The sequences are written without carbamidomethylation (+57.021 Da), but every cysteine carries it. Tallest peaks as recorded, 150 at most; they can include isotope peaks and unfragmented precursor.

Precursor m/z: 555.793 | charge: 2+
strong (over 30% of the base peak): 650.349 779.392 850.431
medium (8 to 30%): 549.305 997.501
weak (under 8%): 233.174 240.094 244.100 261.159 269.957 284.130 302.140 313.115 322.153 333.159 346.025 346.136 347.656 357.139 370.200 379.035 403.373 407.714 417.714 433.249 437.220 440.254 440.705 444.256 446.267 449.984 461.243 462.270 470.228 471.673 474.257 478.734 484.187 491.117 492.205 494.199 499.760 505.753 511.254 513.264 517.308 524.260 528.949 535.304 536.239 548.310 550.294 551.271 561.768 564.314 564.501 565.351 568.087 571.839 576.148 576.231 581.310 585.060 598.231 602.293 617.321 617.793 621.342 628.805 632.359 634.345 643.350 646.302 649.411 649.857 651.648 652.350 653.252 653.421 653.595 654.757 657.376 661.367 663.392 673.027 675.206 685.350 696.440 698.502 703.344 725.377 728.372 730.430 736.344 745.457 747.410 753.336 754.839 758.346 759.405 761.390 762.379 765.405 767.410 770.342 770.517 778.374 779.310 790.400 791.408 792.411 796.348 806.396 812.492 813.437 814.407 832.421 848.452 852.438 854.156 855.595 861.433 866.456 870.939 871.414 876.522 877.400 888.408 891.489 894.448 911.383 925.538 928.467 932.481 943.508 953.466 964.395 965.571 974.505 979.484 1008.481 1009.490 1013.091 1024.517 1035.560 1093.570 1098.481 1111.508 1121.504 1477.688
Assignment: LFAETSLSSR
Conf.: 0.99
Modified residues: none
Share of listed intensity explained: 62%
Cleavages seen: 6 of 9
Order not fixed by the main ion series: L7-R10
Peak assignments: y4 at 462.270; y5 at 549.305; y6 at 650.349; y7 at 779.392; y8 at 850.431; y9 at 997.501; b2 at 261.159; b4 at 461.243; y4-H2O at 444.256; y7-H2O at 761.390; y8-H2O at 832.421; y9-H2O at 979.484; a4 at 433.249

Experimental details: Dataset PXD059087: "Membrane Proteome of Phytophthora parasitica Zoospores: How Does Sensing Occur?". Species: Phytophthora nicotianae. The sample: material: zoospore flagella membrane fraction; time: zoospore stage; medium: V8 liquid medium, then 2% water agar for 7 days, zoospores released in water; extract: membrane-enriched (Mem-PER), SDS-PAGE gel band in-gel tryptic digest. Digestion enzyme: trypsin. Acquired on timsTOF Pro.